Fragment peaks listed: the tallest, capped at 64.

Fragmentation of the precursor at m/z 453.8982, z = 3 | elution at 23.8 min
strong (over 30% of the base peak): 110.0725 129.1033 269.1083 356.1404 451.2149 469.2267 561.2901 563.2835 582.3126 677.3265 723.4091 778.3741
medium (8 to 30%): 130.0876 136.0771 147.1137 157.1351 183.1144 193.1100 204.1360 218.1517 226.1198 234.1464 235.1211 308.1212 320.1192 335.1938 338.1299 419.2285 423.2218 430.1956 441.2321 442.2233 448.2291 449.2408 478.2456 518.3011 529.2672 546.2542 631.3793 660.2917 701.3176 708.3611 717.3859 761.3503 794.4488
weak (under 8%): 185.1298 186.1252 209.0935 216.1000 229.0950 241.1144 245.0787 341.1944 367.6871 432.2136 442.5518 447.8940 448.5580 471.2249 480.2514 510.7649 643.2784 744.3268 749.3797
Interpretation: HMSILTNNNTSK (prob. 99%)
Modified residues: none
Chemical formula: C55H94N18O20S
Error: +8.5 ppm
Cleavages seen: 10 of 11
Source protein: Putative methyltransferase NSUN7 (NSUN7, Q8NE18)
Peaks accounted for: imm(H) at 110.07, y1-18 at 129.10, y1-17 at 130.09, y1 at 147.11, internal TN at 216.10, internal NN at 229.10, y2 at 234.15, a2 at 241.11, b2 at 269.11, y3 at 335.19, b3-18 at 338.13, b3 at 356.14, y4-17 at 432.21, a4 at 441.23, precursor-18(3+) at 447.89, y4 at 449.24, b4-18 at 451.21, b4 at 469.23, y5-17 at 546.25, y5 at 563.28, b5 at 582.31, y6-17 at 660.29, y6 at 677.33, y7-17 at 761.35, y7 at 778.37

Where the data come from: The sample was prepared from Homo sapiens. Fragmentation mode: HCD.